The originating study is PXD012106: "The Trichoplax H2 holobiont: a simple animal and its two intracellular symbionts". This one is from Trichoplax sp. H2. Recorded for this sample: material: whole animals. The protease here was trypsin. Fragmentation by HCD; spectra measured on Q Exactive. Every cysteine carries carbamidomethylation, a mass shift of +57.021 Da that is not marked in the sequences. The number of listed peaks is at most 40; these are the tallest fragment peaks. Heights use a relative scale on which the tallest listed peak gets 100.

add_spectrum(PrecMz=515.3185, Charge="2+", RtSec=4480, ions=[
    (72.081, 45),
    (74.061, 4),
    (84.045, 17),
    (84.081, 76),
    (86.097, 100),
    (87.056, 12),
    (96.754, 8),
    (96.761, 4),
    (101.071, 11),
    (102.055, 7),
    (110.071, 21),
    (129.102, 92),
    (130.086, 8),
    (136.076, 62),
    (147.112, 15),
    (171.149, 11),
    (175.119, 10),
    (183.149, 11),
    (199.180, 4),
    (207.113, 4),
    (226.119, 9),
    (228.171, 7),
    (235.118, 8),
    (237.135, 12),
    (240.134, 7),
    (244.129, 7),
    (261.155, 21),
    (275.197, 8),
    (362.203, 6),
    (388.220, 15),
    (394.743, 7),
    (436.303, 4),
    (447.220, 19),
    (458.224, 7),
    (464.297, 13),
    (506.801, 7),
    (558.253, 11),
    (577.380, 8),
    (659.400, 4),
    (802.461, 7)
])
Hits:
#1 KEILAITNK (very high, 99%)
Modified residues: none; Chemical formula: C46H84N12O14; Precursor error: -0.5 ppm; Matched intensity: 54%
Peak annotations:
L/I immonium	86.097
y(1)-H2O	129.102
K-NH3 immonium	84.081
y(2)	261.155
E-H2O immonium	84.045
y(1)	147.112
N immonium	87.056
y(1)-NH3	130.086
parent-NH3^2+	506.801
b(2)-H2O	240.134
y(2)-NH3	244.129
E immonium	102.055
y(3)	362.203
y(6)	659.400
T immonium	74.061